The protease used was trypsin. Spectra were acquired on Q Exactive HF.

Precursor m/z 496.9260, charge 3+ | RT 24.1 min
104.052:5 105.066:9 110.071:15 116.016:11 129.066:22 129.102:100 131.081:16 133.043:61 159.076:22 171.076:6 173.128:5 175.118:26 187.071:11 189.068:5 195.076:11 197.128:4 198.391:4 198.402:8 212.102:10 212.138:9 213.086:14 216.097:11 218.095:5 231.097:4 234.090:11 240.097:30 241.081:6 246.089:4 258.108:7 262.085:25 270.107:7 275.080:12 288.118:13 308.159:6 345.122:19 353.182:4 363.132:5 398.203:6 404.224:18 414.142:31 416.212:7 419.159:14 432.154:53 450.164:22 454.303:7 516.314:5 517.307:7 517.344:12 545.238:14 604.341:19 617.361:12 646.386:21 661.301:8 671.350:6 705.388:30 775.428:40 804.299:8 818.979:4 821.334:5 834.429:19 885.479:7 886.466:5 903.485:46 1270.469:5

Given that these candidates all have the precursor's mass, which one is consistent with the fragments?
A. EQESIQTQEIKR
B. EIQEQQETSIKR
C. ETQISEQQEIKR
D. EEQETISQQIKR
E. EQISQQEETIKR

E

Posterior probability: 99%
Peak assignments: 175.118: y1; 240.097: b2-H2O; 241.081: b2-NH3; 258.108: b2; 353.182: b3-H2O; 517.344: y4; 646.386: y5; 775.428: y6; 885.479: y7-H2O; 886.466: y7-NH3; 903.485: y7